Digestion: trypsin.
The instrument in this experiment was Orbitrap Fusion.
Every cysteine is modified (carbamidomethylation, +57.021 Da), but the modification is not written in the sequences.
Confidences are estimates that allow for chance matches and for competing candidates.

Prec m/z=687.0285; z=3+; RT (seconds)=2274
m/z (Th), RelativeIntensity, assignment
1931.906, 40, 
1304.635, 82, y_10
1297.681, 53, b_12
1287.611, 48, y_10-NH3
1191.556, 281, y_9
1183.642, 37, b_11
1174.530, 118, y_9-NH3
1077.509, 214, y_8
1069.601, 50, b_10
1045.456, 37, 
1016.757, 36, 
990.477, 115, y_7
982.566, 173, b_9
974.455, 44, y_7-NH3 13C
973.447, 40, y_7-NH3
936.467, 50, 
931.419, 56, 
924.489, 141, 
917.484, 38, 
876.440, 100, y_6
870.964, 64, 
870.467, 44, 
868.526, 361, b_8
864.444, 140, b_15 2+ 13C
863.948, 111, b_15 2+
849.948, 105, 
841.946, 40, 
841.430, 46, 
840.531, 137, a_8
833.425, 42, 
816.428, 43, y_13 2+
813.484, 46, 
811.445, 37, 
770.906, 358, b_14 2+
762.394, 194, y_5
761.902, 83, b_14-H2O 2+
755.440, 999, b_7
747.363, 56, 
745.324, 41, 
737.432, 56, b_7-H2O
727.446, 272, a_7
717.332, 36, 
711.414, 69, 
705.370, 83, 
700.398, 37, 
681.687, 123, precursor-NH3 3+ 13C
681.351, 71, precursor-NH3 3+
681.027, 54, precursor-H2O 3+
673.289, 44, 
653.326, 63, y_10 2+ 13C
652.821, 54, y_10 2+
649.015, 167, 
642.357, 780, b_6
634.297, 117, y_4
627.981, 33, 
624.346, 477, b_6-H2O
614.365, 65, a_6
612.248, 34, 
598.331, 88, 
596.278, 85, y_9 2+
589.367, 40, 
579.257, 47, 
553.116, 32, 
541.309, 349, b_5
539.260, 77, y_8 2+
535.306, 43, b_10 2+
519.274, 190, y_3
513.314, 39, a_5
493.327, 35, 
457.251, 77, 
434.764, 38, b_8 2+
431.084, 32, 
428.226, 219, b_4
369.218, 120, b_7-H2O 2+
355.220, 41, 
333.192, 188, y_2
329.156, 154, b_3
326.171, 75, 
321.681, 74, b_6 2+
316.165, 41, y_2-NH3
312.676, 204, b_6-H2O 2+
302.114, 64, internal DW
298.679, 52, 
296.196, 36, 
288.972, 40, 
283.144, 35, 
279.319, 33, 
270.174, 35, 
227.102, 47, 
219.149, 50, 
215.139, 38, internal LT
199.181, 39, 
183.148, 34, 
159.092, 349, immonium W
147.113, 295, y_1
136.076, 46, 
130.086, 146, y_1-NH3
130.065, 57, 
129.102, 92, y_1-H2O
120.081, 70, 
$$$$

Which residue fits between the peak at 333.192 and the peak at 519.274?
A difference of 186.082 is observed; it matches tryptophan (W), residue mass 186.079.

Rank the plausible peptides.
RGDVLTLLNSNNKDWWK [firm, 99%]

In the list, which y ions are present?
y1, y2, y3, y4, y5, y6, y7, y8, y9, y10 and y13.